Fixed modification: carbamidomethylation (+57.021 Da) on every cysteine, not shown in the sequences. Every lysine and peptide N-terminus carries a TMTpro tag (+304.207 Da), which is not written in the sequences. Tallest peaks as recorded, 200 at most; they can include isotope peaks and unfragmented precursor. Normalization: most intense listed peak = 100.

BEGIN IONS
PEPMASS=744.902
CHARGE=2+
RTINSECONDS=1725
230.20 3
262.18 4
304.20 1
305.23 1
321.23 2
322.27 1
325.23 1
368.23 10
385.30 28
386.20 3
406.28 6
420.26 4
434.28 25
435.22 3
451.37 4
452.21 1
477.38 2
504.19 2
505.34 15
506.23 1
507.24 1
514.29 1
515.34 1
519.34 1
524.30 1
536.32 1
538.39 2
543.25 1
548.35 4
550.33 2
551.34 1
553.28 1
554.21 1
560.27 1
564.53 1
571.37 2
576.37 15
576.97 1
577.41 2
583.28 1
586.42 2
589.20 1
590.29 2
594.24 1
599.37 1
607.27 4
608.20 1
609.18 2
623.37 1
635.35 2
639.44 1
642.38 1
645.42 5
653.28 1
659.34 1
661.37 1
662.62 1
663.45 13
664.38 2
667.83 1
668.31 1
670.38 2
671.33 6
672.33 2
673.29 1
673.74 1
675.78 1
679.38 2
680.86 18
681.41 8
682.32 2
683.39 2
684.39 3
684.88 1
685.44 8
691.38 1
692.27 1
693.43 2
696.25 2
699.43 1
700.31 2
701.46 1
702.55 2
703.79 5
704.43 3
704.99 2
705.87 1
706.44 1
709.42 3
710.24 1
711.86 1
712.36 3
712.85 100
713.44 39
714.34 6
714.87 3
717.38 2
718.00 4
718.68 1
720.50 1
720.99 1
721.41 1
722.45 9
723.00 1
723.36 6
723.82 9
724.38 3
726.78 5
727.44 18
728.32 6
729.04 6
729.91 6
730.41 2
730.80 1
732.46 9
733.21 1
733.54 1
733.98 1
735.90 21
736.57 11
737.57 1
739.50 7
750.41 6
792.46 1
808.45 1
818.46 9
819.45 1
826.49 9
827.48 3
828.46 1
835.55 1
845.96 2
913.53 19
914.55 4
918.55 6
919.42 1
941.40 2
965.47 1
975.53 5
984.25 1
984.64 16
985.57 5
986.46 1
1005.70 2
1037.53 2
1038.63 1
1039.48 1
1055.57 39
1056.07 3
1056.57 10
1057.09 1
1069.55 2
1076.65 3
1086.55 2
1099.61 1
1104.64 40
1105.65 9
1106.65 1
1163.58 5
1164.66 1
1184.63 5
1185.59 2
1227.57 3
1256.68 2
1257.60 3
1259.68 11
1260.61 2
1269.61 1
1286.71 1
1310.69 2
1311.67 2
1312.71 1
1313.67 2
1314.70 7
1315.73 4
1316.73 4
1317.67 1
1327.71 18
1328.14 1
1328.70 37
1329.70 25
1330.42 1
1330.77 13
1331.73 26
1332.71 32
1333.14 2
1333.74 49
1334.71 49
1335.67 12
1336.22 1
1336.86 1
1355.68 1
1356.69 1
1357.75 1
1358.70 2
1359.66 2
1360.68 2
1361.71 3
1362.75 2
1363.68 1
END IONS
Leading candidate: EAASSPAGEPLR
Reliability: confident
Modified residues: only the fixed ones
Chemical formula: C57[13C]7H106N16[15N]2O22
Monoisotopic mass: 1487.7905 Da
Intensity explained: 31%
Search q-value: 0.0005
Species: Homo sapiens
Measured neutral mass: 1487.789 Da
Residues whose order the peaks leave open: P6-A7, P10-L11
Annotated peaks: 1104.64 is b9, 1055.57 is y11, 385.30 is y3, 434.28 is b1, 735.90 is precursor-H2O^2, 913.53 is y9, 984.64 is y10, 505.34 is b2, 576.37 is b3, 663.45 is b4, 368.23 is y3-NH3, 732.46 is b5-H2O, 1105.65 is b9 M+1, 722.45 is a5 or y7-NH3, 826.49 is y8, 739.50 is y7, 1314.70 is b11, 750.41 is b5, 918.55 is b7, 406.28 is a1, 975.53 is b8, 645.42 is b4-H2O, 985.57 is y10 M+1, 914.55 is y9 M+1, 548.35 is a3, 1315.73 is b11 M+1, 827.48 is y8 M+1, 386.20 is y3 M+1, 435.22 is b1 M+1, 571.37 is y5, 664.38 is b4 M+1, 506.23 is b2 M+1, 919.42 is b7 M+1

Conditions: Species: Homo sapiens. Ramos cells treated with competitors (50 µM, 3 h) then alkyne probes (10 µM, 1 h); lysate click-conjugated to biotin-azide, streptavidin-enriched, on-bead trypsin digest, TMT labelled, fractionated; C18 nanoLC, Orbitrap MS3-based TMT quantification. Protein digestion was performed with trypsin. Precursor fragmentation: CID. Fragment tolerance: 0.5 m/z.